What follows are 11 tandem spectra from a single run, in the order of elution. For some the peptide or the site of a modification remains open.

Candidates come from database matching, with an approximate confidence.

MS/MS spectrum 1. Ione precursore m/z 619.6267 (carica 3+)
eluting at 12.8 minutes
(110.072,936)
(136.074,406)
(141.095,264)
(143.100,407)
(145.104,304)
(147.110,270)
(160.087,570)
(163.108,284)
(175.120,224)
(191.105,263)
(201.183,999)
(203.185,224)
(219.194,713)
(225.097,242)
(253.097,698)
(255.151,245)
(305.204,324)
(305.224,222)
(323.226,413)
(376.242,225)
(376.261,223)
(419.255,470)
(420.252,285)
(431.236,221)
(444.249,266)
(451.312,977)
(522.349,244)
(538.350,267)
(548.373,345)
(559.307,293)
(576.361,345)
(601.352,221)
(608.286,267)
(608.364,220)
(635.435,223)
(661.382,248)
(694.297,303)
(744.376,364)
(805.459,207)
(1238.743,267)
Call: DHLQNYIQTHYTAPR
Certainty: weak, 45%
Other contenders: -
Assigned peaks:
(110.072,936) = imm(H)
(136.074,406) = imm(Y)
(141.095,264) = ?
(143.100,407) = ?
(145.104,304) = ?
(147.110,270) = ?
(160.087,570) = ?
(163.108,284) = ?
(175.120,224) = y1
(191.105,263) = ?
(201.183,999) = ?
(203.185,224) = ?
(219.194,713) = ?
(225.097,242) = a2
(253.097,698) = b2
(255.151,245) = y2-NH3
(305.204,324) = ?
(305.224,222) = ?
(323.226,413) = ?
(376.242,225) = ?
(376.261,223) = ?
(419.255,470) = ?
(420.252,285) = ?
(431.236,221) = ?
(444.249,266) = y4
(451.312,977) = ?
(522.349,244) = ?
(538.350,267) = ?
(548.373,345) = ?
(559.307,293) = ?
(576.361,345) = ?
(601.352,221) = ?
(608.286,267) = b5
(608.364,220) = ?
(635.435,223) = ?
(661.382,248) = ?
(694.297,303) = ?
(744.376,364) = y6
(805.459,207) = ?
(1238.743,267) = ?

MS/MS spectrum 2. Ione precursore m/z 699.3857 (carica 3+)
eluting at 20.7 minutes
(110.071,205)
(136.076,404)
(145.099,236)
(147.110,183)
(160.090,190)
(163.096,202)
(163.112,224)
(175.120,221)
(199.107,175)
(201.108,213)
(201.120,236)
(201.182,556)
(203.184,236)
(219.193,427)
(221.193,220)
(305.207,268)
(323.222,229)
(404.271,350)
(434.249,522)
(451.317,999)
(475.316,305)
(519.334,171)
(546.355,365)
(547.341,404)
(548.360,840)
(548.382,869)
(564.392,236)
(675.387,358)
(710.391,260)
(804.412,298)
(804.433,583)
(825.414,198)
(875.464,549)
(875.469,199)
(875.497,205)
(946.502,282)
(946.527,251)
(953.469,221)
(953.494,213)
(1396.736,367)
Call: (+304.21)-VAAEEAAVTTSVDPK(+304.21)
Certainty: very strong, 99%
Other contenders: -
Assigned peaks:
(110.071,205) = ?
(136.076,404) = ?
(145.099,236) = ?
(147.110,183) = ?
(160.090,190) = ?
(163.096,202) = ?
(163.112,224) = ?
(175.120,221) = ?
(199.107,175) = ?
(201.108,213) = ?
(201.120,236) = ?
(201.182,556) = ?
(203.184,236) = ?
(219.193,427) = ?
(221.193,220) = ?
(305.207,268) = ?
(323.222,229) = ?
(404.271,350) = ?
(434.249,522) = ?
(451.317,999) = y1
(475.316,305) = b2
(519.334,171) = ?
(546.355,365) = b3
(547.341,404) = ?
(548.360,840) = ?
(548.382,869) = y2
(564.392,236) = ?
(675.387,358) = b4
(710.391,260) = ?
(804.412,298) = ?
(804.433,583) = b5
(825.414,198) = ?
(875.464,549) = ?
(875.469,199) = b6
(875.497,205) = ?
(946.502,282) = ?
(946.527,251) = b7
(953.469,221) = ?
(953.494,213) = ?
(1396.736,367) = ?

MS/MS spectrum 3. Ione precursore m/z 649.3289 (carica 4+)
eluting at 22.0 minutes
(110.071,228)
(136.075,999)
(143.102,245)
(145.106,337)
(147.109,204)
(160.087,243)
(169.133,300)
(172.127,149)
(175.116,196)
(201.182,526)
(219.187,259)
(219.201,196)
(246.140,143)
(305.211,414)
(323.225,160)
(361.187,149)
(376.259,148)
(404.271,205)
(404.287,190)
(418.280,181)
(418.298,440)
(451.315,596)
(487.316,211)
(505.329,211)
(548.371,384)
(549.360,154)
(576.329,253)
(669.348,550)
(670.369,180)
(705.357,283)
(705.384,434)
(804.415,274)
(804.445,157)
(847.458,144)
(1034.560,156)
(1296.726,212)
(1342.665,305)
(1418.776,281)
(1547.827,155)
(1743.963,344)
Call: (+304.21)-VGDEVYGDINENALDHPK(+304.21) selected as M+1
Certainty: very weak, 30%
Other contenders: (+304.21)-VGDEVYGDIN(+0.98)ENALDHPK(+304.21) - very weak, 25%; (+304.21)-VGDEVYGDINEN(+0.98)ALDHPK(+304.21) - very weak, 25%
Assigned peaks (first sequence):
(110.071,228) = imm(H)
(136.075,999) = imm(Y)
(143.102,245) = ?
(145.106,337) = ?
(147.109,204) = ?
(160.087,243) = ?
(169.133,300) = ?
(172.127,149) = ?
(175.116,196) = ?
(201.182,526) = ?
(219.187,259) = ?
(219.201,196) = ?
(246.140,143) = ?
(305.211,414) = tag ion
(323.225,160) = ?
(361.187,149) = ?
(376.259,148) = ?
(404.271,205) = ?
(404.287,190) = b1
(418.280,181) = ?
(418.298,440) = ?
(451.315,596) = y1
(487.316,211) = ?
(505.329,211) = ?
(548.371,384) = y2
(549.360,154) = ?
(576.329,253) = b3
(669.348,550) = ?
(670.369,180) = ?
(705.357,283) = ?
(705.384,434) = b4
(804.415,274) = ?
(804.445,157) = b5
(847.458,144) = ?
(1034.560,156) = ?
(1296.726,212) = ?
(1342.665,305) = ?
(1418.776,281) = ?
(1547.827,155) = ?
(1743.963,344) = ?

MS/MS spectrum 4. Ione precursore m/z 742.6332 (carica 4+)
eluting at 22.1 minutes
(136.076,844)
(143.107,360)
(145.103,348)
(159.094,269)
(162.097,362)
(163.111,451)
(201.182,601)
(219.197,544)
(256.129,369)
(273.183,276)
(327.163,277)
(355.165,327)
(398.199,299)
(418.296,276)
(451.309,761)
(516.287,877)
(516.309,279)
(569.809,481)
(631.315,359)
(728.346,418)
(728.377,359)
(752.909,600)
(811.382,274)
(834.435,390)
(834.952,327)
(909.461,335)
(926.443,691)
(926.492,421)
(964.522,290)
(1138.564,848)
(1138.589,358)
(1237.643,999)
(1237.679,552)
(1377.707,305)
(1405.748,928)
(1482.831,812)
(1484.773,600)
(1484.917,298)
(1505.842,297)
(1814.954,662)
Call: (+304.21)-DRNPVHDVPAVYFVQPTPN(+0.98)NINR
Certainty: strong, 85%
Other contenders: -
Assigned peaks:
(136.076,844) = imm(Y)
(143.107,360) = ?
(145.103,348) = ?
(159.094,269) = ?
(162.097,362) = ?
(163.111,451) = ?
(201.182,601) = ?
(219.197,544) = ?
(256.129,369) = ?
(273.183,276) = ?
(327.163,277) = ?
(355.165,327) = ?
(398.199,299) = ?
(418.296,276) = ?
(451.309,761) = ?
(516.287,877) = y4
(516.309,279) = ?
(569.809,481) = b7++
(631.315,359) = y5
(728.346,418) = ?
(728.377,359) = y6
(752.909,600) = b11++
(811.382,274) = ?
(834.435,390) = b12++
(834.952,327) = ?
(909.461,335) = ?
(926.443,691) = ?
(926.492,421) = ?
(964.522,290) = ?
(1138.564,848) = ?
(1138.589,358) = b7
(1237.643,999) = b8
(1237.679,552) = ?
(1377.707,305) = ?
(1405.748,928) = b10
(1482.831,812) = ?
(1484.773,600) = ?
(1484.917,298) = ?
(1505.842,297) = ?
(1814.954,662) = b13

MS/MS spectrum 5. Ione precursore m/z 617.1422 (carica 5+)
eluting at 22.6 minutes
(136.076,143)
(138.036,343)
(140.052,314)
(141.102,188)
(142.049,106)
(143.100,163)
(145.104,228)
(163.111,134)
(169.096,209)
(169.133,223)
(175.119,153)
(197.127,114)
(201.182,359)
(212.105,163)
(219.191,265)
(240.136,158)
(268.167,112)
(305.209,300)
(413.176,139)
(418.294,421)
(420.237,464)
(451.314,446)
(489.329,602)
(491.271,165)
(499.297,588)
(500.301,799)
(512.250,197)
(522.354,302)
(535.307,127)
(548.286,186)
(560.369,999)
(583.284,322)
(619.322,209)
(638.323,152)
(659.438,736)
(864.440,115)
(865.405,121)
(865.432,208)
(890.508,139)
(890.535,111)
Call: (+304.21)-LAAVPSGGGGVAVAAAPVAGGGGAAPAAEAK(+304.21) selected as M+1
Certainty: weak, 60%
Other contenders: -
Assigned peaks:
(136.076,143) = ?
(138.036,343) = ?
(140.052,314) = ?
(141.102,188) = ?
(142.049,106) = ?
(143.100,163) = ?
(145.104,228) = ?
(163.111,134) = ?
(169.096,209) = ?
(169.133,223) = ?
(175.119,153) = ?
(197.127,114) = ?
(201.182,359) = ?
(212.105,163) = ?
(219.191,265) = ?
(240.136,158) = ?
(268.167,112) = AVP internal
(305.209,300) = tag ion
(413.176,139) = PSGGGG internal
(418.294,421) = b1
(420.237,464) = ?
(451.314,446) = y1
(489.329,602) = b2
(491.271,165) = ?
(499.297,588) = ?
(500.301,799) = ?
(512.250,197) = ?
(522.354,302) = y2
(535.307,127) = ?
(548.286,186) = ?
(560.369,999) = b3
(583.284,322) = ?
(619.322,209) = ?
(638.323,152) = ?
(659.438,736) = b4
(864.440,115) = ?
(865.405,121) = ?
(865.432,208) = ?
(890.508,139) = ?
(890.535,111) = y6

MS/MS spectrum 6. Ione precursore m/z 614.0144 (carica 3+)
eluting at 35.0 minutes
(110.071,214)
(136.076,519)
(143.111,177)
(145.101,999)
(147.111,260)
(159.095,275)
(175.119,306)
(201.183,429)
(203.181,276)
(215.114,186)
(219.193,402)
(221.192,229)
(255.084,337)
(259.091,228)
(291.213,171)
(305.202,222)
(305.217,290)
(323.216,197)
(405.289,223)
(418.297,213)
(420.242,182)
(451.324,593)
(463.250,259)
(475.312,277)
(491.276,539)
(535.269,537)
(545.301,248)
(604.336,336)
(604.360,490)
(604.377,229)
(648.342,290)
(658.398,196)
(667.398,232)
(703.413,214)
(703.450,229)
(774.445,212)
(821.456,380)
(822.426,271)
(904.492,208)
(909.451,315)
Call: (+304.21)-VAEGATALYIEQLR selected as M+2
Certainty: very strong, 99%
Other contenders: -
Assigned peaks:
(110.071,214) = ?
(136.076,519) = imm(Y)
(143.111,177) = ?
(145.101,999) = ?
(147.111,260) = ?
(159.095,275) = ?
(175.119,306) = y1
(201.183,429) = ?
(203.181,276) = ?
(215.114,186) = ?
(219.193,402) = ?
(221.192,229) = ?
(255.084,337) = ?
(259.091,228) = ?
(291.213,171) = ?
(305.202,222) = ?
(305.217,290) = ?
(323.216,197) = ?
(405.289,223) = ?
(418.297,213) = ?
(420.242,182) = ?
(451.324,593) = ?
(463.250,259) = ?
(475.312,277) = b2
(491.276,539) = ?
(535.269,537) = ?
(545.301,248) = y4
(604.336,336) = ?
(604.360,490) = b3
(604.377,229) = ?
(648.342,290) = ?
(658.398,196) = y5
(667.398,232) = ?
(703.413,214) = ?
(703.450,229) = ?
(774.445,212) = ?
(821.456,380) = y6
(822.426,271) = ?
(904.492,208) = b7
(909.451,315) = ?

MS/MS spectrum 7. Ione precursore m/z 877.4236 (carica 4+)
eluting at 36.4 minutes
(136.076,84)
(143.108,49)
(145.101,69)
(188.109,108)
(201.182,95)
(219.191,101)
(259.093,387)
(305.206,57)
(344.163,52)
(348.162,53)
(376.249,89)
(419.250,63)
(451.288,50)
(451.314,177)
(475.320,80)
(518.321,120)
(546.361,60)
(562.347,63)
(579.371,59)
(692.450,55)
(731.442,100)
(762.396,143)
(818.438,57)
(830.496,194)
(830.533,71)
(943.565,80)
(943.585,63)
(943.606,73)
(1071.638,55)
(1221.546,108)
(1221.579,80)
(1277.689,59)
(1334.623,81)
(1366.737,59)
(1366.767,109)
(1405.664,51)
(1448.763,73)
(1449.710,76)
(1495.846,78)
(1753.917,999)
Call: (+304.21)-NVN(+0.98)ESEDQLAYEGPEFTDLDENLQK(+304.21)
Certainty: strong, 85%
Other contenders: -
Protein: Mitochondrial glycoprotein (Ahy_A04g019605, A0A445DGA7)
Assigned peaks:
(136.076,84) = imm(Y)
(143.108,49) = ?
(145.101,69) = ?
(188.109,108) = ?
(201.182,95) = ?
(219.191,101) = ?
(259.093,387) = ?
(305.206,57) = ?
(344.163,52) = ?
(348.162,53) = ?
(376.249,89) = ?
(419.250,63) = b1
(451.288,50) = ?
(451.314,177) = y1
(475.320,80) = ?
(518.321,120) = b2
(546.361,60) = ?
(562.347,63) = y2-NH3
(579.371,59) = y2
(692.450,55) = y3
(731.442,100) = ?
(762.396,143) = b4
(818.438,57) = ?
(830.496,194) = ?
(830.533,71) = ?
(943.565,80) = ?
(943.585,63) = ?
(943.606,73) = ?
(1071.638,55) = ?
(1221.546,108) = b8
(1221.579,80) = ?
(1277.689,59) = ?
(1334.623,81) = b9
(1366.737,59) = ?
(1366.767,109) = ?
(1405.664,51) = b10
(1448.763,73) = ?
(1449.710,76) = ?
(1495.846,78) = ?
(1753.917,999) = ?

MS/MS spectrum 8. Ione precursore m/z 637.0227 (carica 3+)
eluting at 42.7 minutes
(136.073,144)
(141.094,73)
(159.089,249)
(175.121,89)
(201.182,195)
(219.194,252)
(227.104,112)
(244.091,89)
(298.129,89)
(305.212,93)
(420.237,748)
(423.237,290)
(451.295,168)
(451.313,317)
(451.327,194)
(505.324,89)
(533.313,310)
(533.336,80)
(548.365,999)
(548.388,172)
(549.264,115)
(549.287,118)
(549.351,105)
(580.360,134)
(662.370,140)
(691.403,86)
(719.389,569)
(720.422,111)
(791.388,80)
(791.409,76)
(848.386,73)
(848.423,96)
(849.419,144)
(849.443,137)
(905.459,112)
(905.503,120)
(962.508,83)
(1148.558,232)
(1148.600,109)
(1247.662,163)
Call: no peptide assigned

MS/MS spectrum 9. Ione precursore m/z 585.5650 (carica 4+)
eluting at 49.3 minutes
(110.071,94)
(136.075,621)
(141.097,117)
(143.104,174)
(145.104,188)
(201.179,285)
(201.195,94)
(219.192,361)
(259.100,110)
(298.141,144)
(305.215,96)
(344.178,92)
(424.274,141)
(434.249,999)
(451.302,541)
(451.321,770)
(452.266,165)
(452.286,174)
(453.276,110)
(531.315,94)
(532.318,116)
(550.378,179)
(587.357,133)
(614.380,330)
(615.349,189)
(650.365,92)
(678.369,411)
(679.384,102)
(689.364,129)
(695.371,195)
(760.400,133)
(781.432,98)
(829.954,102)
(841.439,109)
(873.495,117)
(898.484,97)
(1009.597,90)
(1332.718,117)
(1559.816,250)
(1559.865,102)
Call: (+304.21)-EPFYGATLEELGLYK(+304.21) selected as M+1
Certainty: moderate, 75%
Other contenders: -
Assigned peaks:
(110.071,94) = ?
(136.075,621) = imm(Y)
(141.097,117) = ?
(143.104,174) = ?
(145.104,188) = ?
(201.179,285) = ?
(201.195,94) = ?
(219.192,361) = ?
(259.100,110) = ?
(298.141,144) = ?
(305.215,96) = ?
(344.178,92) = ?
(424.274,141) = ?
(434.249,999) = b1
(451.302,541) = ?
(451.321,770) = y1
(452.266,165) = ?
(452.286,174) = ?
(453.276,110) = ?
(531.315,94) = b2
(532.318,116) = b2 isotope
(550.378,179) = ?
(587.357,133) = ?
(614.380,330) = y2
(615.349,189) = ?
(650.365,92) = ?
(678.369,411) = b3
(679.384,102) = ?
(689.364,129) = ?
(695.371,195) = ?
(760.400,133) = ?
(781.432,98) = ?
(829.954,102) = ?
(841.439,109) = b4
(873.495,117) = ?
(898.484,97) = ?
(1009.597,90) = y6-NH3
(1332.718,117) = ?
(1559.816,250) = ?
(1559.865,102) = ?

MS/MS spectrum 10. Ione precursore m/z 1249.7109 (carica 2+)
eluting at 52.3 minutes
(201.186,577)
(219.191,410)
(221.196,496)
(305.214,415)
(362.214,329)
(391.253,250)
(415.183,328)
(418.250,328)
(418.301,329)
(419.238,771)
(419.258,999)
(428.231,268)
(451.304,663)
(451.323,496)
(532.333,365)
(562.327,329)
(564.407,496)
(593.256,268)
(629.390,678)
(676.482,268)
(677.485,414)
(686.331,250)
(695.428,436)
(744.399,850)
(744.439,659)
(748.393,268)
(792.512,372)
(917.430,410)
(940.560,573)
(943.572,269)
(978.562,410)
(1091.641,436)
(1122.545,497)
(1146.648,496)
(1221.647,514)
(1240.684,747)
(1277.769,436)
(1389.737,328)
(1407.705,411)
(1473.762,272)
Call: (+304.21)-NPLN(+0.98)YSQVSVLADDILK(+304.21)
Certainty: weak, 50%
Other contenders: (+304.21)-NPLNYSQ(+0.98)VSVLADDILK(+304.21) - very weak, 20%; (+304.21)-NPLNYSQVSVLADDILK(+304.21) selected as M+1 - very weak, 15%
Assigned peaks (first sequence):
(201.186,577) = ?
(219.191,410) = ?
(221.196,496) = ?
(305.214,415) = tag ion
(362.214,329) = ?
(391.253,250) = a1
(415.183,328) = LADD internal
(418.250,328) = ?
(418.301,329) = ?
(419.238,771) = ?
(419.258,999) = b1
(428.231,268) = ?
(451.304,663) = ?
(451.323,496) = y1
(532.333,365) = ?
(562.327,329) = ?
(564.407,496) = y2
(593.256,268) = ?
(629.390,678) = b3
(676.482,268) = ?
(677.485,414) = y3
(686.331,250) = ?
(695.428,436) = ?
(744.399,850) = ?
(744.439,659) = y11-NH3++
(748.393,268) = ?
(792.512,372) = y4
(917.430,410) = ?
(940.560,573) = ?
(943.572,269) = ?
(978.562,410) = y6
(1091.641,436) = y7
(1122.545,497) = ?
(1146.648,496) = ?
(1221.647,514) = b8
(1240.684,747) = prec-H2O++
(1277.769,436) = y9
(1389.737,328) = b10-H2O
(1407.705,411) = ?
(1473.762,272) = ?

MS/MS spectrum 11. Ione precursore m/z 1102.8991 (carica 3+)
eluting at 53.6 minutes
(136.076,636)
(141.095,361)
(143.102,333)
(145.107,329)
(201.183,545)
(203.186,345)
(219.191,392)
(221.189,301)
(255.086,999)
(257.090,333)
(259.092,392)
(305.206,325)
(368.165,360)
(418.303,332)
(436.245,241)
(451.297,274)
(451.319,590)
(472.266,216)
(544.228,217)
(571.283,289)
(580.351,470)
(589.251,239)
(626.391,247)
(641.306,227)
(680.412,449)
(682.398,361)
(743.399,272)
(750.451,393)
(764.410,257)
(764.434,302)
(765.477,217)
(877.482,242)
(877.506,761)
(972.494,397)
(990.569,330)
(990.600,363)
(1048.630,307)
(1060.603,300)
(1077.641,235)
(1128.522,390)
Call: (+304.21)-MISQIISNGYGYEVDGDVFYAVEK(+304.21) selected as M+1
Certainty: weak, 45%
Other contenders: (+304.21)-MISQIISN(+0.98)GYGYEVDGDVFYAVEK(+304.21) - weak, 40%
Protein: cysteine--tRNA ligase (Ahy_B09g099866, A0A444XV50)
Assigned peaks (first sequence):
(136.076,636) = imm(Y)
(141.095,361) = ?
(143.102,333) = ?
(145.107,329) = ?
(201.183,545) = ?
(203.186,345) = ?
(219.191,392) = ?
(221.189,301) = ?
(255.086,999) = ?
(257.090,333) = ?
(259.092,392) = ?
(305.206,325) = ?
(368.165,360) = ?
(418.303,332) = ?
(436.245,241) = b1
(451.297,274) = ?
(451.319,590) = y1
(472.266,216) = ?
(544.228,217) = ?
(571.283,289) = ?
(580.351,470) = y2
(589.251,239) = ?
(626.391,247) = ?
(641.306,227) = ?
(680.412,449) = ?
(682.398,361) = ?
(743.399,272) = ?
(750.451,393) = ?
(764.410,257) = y11-H2O++
(764.434,302) = b4
(765.477,217) = ?
(877.482,242) = ?
(877.506,761) = b5
(972.494,397) = ?
(990.569,330) = ?
(990.600,363) = b6
(1048.630,307) = ?
(1060.603,300) = y6
(1077.641,235) = b7
(1128.522,390) = ?

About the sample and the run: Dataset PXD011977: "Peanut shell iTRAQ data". This one is from Arachis hypogaea. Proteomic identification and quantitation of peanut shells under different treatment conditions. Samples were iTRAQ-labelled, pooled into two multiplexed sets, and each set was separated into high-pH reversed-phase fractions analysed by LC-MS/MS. Recorded for this sample: run type: fraction series; material: shell; extract: high-pH reversed-phase peptide fraction; itraq channels: mixed treatment conditions. Proteins were subjected to digestion with trypsin. Run on TripleTOF 5600.